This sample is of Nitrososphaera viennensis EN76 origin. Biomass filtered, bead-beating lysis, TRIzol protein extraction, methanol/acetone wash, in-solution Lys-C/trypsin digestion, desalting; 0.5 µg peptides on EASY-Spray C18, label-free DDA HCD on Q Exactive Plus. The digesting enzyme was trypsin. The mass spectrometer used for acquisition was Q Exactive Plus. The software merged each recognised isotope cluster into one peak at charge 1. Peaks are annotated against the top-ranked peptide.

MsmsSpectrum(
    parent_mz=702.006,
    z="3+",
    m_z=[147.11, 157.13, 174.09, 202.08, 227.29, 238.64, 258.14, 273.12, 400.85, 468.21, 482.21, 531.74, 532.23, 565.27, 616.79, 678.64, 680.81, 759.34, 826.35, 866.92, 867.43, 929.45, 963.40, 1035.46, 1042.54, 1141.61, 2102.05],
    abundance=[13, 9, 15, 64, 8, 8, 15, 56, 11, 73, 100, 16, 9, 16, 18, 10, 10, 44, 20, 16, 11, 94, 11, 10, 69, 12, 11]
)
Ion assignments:
| m/z | ion |
|---|---|
| 147.11 | y1 |
| 174.09 | a2 |
| 202.08 | b2 |
| 258.14 | y2-H2O |
| 273.12 | b3 |
| 482.21 | b9++ |
| 531.74 | b10++ |
| 565.27 | y5 |
| 616.79 | b12++ |
| 759.34 | y7 |
| 826.35 | b8 |
| 866.92 | y16++ |
| 929.45 | y9 |
| 963.40 | b9 |
| 1042.54 | y10 |
| 1141.61 | y11 |
Candidates:
- NSAVHEMGHVLGLGHMGTEK | 99%
Modified residues: none
Molecular formula: C88H142N28O28S2
Calculated monoisotopic mass: 2102.9990 Da
Backbone bonds with an ion: 11 of 19
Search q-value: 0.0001
Order taken from the database: N1-S2, H5-G8, G14-H15, M16-E19